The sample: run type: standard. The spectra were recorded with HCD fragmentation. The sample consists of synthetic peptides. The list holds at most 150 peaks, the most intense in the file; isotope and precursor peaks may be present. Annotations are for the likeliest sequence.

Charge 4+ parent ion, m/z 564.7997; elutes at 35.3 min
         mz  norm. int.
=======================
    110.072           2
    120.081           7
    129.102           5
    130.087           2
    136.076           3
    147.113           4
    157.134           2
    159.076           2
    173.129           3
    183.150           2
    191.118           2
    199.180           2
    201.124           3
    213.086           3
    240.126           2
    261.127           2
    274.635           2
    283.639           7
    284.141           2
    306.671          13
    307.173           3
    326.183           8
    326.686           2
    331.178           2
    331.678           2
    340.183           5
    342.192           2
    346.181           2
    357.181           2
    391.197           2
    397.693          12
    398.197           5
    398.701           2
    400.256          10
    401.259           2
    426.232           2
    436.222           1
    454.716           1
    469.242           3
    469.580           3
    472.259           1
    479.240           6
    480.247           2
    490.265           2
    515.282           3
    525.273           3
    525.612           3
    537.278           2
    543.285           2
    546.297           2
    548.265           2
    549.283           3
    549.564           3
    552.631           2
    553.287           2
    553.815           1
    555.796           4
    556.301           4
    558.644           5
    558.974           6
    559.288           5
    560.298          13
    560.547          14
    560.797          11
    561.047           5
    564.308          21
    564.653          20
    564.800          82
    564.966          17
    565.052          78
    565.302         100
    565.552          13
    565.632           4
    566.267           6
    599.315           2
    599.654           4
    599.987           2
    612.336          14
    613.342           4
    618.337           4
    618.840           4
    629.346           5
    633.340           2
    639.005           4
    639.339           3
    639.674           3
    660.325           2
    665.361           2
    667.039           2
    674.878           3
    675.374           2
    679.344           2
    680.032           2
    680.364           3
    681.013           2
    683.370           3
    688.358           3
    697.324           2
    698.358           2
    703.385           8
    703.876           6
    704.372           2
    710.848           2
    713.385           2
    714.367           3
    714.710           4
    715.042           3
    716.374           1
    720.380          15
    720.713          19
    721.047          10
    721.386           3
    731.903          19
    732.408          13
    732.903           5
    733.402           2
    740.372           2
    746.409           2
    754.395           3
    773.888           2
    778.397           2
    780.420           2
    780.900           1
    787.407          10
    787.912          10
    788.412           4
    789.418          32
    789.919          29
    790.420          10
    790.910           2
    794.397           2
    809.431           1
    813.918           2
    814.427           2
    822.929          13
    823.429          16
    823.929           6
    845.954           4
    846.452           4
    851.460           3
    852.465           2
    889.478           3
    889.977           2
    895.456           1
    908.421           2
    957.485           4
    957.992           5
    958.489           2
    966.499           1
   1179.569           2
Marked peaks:
- 147.113: y1
- 400.256: y4
- 515.282: y5
- 612.336: y6
- 306.671: y6(2+)
- 683.370: y7
- 342.192: y7(2+)
- 754.395: y8
- 851.460: y9
- 426.232: y9(2+)
- 553.815: y11(2+)
- 618.337: y12(2+)
- 674.878: y13(2+)
- 703.385: y14(2+)
- 731.903: y15(2+)
- 789.418: y16(2+)
- 845.954: y17(2+)
- 889.478: y18(2+)
- 639.005: y19(3+)
- 720.380: y21(3+)
- 479.240: b4
- 240.126: b4(2+)
- 283.639: b5(2+)
- 679.344: b6
- 340.183: b6(2+)
- 794.397: b7
- 397.693: b7(2+)
- 908.421: b9
- 454.716: b9(2+)
- 436.222: b12(3+)
- 469.242: b13(3+)
- 787.407: b15(2+)
- 525.273: b15(3+)
- 822.929: b16(2+)
- 957.485: b19(2+)
- 129.102: y1-H2O
- 130.087: y1-NH3
- 665.361: y7-H2O
- 780.420: y16-H2O(2+)
- 780.900: y16-NH3(2+)
- 548.265: b5-H2O
- 274.635: b5-H2O(2+)
- 331.178: b6-H2O(2+)
- 778.397: b15-H2O(2+)
- 813.918: b16-H2O(2+)
- 560.298: p-H2O(4+)
- 560.547: p-NH3(4+)
- 564.800: p(4+)
- 173.129: internal SL-CO
- 201.124: internal SL
- 213.086: internal PD
- 697.324: internal PFHSLD
- 110.072: H immonium
- 120.081: F immonium
- 284.141: b5(2+)+i
- 307.173: y6(2+)+i
- 331.678: b6-H2O(2+)+i
- 398.197: b7(2+)+i
- 398.701: b7(2+)+2i
- 401.259: y4+i
- 469.580: b13(3+)+i
- 480.247: b4+i
- 525.612: b15(3+)+i
- 560.797: p-NH3(4+)+i
- 561.047: p-NH3(4+)+2i
- 565.052: p(4+)+i
- 565.302: p(4+)+2i
- 565.552: p(4+)+3i
- 613.342: y6+i
- 618.840: y12(2+)+i
- 639.339: y19(3+)+i
- 639.674: y19(3+)+2i
- 675.374: y13(2+)+i
- 720.713: y21(3+)+i
- 721.047: y21(3+)+2i
- 721.386: y21(3+)+3i
- 732.408: y15(2+)+i
- 732.903: y15(2+)+2i
- 733.402: y15(2+)+3i
- 787.912: b15(2+)+i
- 788.412: b15(2+)+2i
- 789.919: y16(2+)+i
- 790.420: y16(2+)+2i
- 823.429: b16(2+)+i
- 823.929: b16(2+)+2i
- 846.452: y17(2+)+i
- 852.465: y9+i
- 889.977: y18(2+)+i
- 957.992: b19(2+)+i
- 958.489: b19(2+)+2i
Candidates:
* PPFHSLDGGLERVPAAPDGPVK	99%
Mods: none | Share of listed intensity explained: 79% | Bond coverage: 19 of 21 | Observed mass: 2255.170 Da | Order not shown by the fragments: P2-F3, P20-V21